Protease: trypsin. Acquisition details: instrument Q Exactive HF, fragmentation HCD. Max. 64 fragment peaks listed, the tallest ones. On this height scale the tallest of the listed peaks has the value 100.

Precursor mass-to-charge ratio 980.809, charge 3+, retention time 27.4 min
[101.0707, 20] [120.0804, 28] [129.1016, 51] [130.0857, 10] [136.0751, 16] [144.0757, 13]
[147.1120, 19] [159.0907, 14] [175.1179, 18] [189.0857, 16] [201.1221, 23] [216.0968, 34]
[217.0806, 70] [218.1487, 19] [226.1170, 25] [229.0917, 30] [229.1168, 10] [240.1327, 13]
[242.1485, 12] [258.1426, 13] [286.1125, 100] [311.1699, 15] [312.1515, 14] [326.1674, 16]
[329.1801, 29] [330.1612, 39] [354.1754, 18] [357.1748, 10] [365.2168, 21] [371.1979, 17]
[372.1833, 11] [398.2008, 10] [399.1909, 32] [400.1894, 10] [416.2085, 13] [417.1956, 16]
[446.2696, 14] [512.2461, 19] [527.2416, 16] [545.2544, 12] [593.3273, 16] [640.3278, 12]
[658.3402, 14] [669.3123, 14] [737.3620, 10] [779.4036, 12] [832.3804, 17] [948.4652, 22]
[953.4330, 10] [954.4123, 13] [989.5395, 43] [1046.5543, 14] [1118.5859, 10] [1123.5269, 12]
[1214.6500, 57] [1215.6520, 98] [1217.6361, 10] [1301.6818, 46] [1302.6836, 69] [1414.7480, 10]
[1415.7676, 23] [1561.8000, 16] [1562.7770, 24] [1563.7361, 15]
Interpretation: (cam)-VTNPEAYLFSVVNADDSLSQATDSALR 40% / something else 60%
Measured neutral mass: 2939.405 Da
Peak annotations:
[101.0707, 20] [immonium Q] [120.0804, 28] [immonium F] [129.1016, 51] [a1+] [130.0857, 10] [none] [136.0751, 16] [immonium Y] [144.0757, 13] [none]
[147.1120, 19] [none] [159.0907, 14] [none] [175.1179, 18] [y1+] [189.0857, 16] [none] [201.1221, 23] [none] [216.0968, 34] [none]
[217.0806, 70] [none] [218.1487, 19] [none] [226.1170, 25] [none] [229.0917, 30] [none] [229.1168, 10] [none] [240.1327, 13] [b2-H2O+]
[242.1485, 12] [none] [258.1426, 13] [b2+] [286.1125, 100] [none] [311.1699, 15] [none] [312.1515, 14] [none] [326.1674, 16] [none]
[329.1801, 29] [none] [330.1612, 39] [none] [354.1754, 18] [b3-H2O+] [357.1748, 10] [none] [365.2168, 21] [none] [371.1979, 17] [none]
[372.1833, 11] [b3+] [398.2008, 10] [none] [399.1909, 32] [none] [400.1894, 10] [none] [416.2085, 13] [none] [417.1956, 16] [none]
[446.2696, 14] [y4+] [512.2461, 19] [none] [527.2416, 16] [none] [545.2544, 12] [none] [593.3273, 16] [none] [640.3278, 12] [none]
[658.3402, 14] [none] [669.3123, 14] [b6+] [737.3620, 10] [none] [779.4036, 12] [none] [832.3804, 17] [b7+] [948.4652, 22] [y9+]
[953.4330, 10] [none] [954.4123, 13] [none] [989.5395, 43] [none] [1046.5543, 14] [none] [1118.5859, 10] [none] [1123.5269, 12] [none]
[1214.6500, 57] [none] [1215.6520, 98] [none] [1217.6361, 10] [none] [1301.6818, 46] [none] [1302.6836, 69] [none] [1414.7480, 10] [none]
[1415.7676, 23] [none] [1561.8000, 16] [none] [1562.7770, 24] [b14+] [1563.7361, 15] [y15+]